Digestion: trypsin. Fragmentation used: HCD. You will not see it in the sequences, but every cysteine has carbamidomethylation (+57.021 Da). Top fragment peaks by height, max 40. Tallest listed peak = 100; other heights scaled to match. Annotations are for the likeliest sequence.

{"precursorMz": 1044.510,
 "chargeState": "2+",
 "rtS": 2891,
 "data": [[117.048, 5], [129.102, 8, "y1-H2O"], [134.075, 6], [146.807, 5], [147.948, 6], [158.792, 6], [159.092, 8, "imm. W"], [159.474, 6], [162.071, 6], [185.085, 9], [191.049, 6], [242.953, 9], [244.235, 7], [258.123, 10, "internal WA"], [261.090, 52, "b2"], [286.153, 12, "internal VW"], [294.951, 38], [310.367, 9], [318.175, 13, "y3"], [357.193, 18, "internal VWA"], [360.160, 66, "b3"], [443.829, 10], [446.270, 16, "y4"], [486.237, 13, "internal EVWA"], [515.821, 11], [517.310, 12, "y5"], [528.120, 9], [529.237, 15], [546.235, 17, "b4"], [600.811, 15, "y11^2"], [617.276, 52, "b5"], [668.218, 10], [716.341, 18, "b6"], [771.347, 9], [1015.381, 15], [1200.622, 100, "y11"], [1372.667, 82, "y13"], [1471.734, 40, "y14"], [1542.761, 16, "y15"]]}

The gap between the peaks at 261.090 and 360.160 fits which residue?
Taking the difference yields 99.070, in agreement with valine (V), residue mass 99.068.

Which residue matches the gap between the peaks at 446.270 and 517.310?
Observed difference: 71.040. Matching residue: alanine (A). Residue mass: 71.037.

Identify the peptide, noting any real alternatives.
MEVWAVGDPSEEQLAKGNK (high, 99%)

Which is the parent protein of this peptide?
MTOR-associated protein MEAK7 (MEAK7, Q6P9B6), residues 406 to 424.

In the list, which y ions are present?
y3, y4, y5, y11, y13, y14 and y15.

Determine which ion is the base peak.
The peak at m/z 1200.622 comes from y11, that is, the last 11 residues (PSEEQLAKGNK), charge 1+.